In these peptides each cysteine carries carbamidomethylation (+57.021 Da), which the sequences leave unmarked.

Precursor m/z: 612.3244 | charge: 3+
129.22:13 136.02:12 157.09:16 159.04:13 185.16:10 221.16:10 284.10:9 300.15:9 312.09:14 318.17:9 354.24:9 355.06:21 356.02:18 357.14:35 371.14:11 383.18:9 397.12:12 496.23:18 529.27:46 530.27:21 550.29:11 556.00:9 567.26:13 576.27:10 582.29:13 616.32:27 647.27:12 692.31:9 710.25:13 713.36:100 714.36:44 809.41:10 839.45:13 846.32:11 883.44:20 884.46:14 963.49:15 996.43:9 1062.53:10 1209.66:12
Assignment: FTSFVQELGLPSPDVAK, 99%
Modified residues: none
Formula: C85H131N19O26
Intensity explained: 63%
Bonds covered: 8 of 16
From protein: Methyltransferase type 11 (Tery_1479, Q115Q6)
Protein's organism: Trichodesmium erythraeum
Measured neutral mass: 1833.951 Da
Residues the ladder does not order: F1-V5, G9-L10, P13-D14, V15-K17
Annotation: 159.04 y3(2+), 221.16 a2, 300.15 y3-NH3, 318.17 b3-H2O, 357.14 y7(2+), 496.23 b9-H2O(2+), 529.27 y5, 530.27 y5 isotope, 582.29 b5, 616.32 y6, 692.31 b6-H2O, 710.25 b6, 713.36 y7, 714.36 y7 isotope, 809.41 b15(2+) or y8-NH3, 839.45 b7, 883.44 y9, 884.46 y9 isotope, 996.43 y10

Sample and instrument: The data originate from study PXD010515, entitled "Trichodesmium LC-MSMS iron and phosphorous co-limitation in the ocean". Sample origin: Trichodesmium erythraeum IMS101. Conditions of this sample: strain: IMS101. Proteins were subjected to digestion with trypsin. The spectra were recorded on Orbitrap Fusion. Fragment tolerance: 0.5 m/z.